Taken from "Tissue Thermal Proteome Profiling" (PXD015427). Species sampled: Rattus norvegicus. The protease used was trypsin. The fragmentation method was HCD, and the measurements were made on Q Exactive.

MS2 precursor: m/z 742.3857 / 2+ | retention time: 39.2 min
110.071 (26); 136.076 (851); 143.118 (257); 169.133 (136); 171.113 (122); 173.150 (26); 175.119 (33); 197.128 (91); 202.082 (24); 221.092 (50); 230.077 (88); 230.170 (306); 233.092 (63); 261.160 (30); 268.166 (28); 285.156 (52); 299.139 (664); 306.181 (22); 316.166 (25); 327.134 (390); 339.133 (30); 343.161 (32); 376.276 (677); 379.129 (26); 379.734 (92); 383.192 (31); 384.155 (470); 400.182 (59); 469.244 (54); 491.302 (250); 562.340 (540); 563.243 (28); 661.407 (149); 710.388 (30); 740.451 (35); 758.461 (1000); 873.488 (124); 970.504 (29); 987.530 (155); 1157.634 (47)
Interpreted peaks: 376.28 -> y1; 491.30 -> y2; 562.34 -> y3; 661.41 -> y4; 758.46 -> y5; 379.73 -> y5^2+; 873.49 -> y6; 987.53 -> y7; 1157.63 -> y9; 327.13 -> b2; 384.16 -> b3; 740.45 -> y5-H2O; 970.50 -> y7-NH3; 299.14 -> a2; 143.12 -> int. GI-CO; 169.13 -> int. PV-CO; 171.11 -> int. GI; 197.13 -> int. PV; 202.08 -> int. ND-CO; 221.09 -> int. YG; 230.08 -> int. ND; 268.17 -> int. PVA; 285.16 -> int. GIN; 343.16 -> int. IND; 383.19 -> int. DPVA; 400.18 -> int. GIND; 136.08 -> Y immonium; 230.17 -> whole tag
ID: YYGINDPVADK[TMT6plex]
Posterior probability: 0.99
Alternatives: none in contention
Molecular formula: C65[13C]4H103N14[15N]O21; Precursor mass error: +0.7 ppm; Bonds covered: 9 of 10; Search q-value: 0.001; Protein match: Pre-mRNA-splicing factor RBM22 (Rbm22, Q4V7D7); Protein's organism: Rattus norvegicus; Precursor neutral mass: 1482.757 Da; Order not fixed by the main ion series: none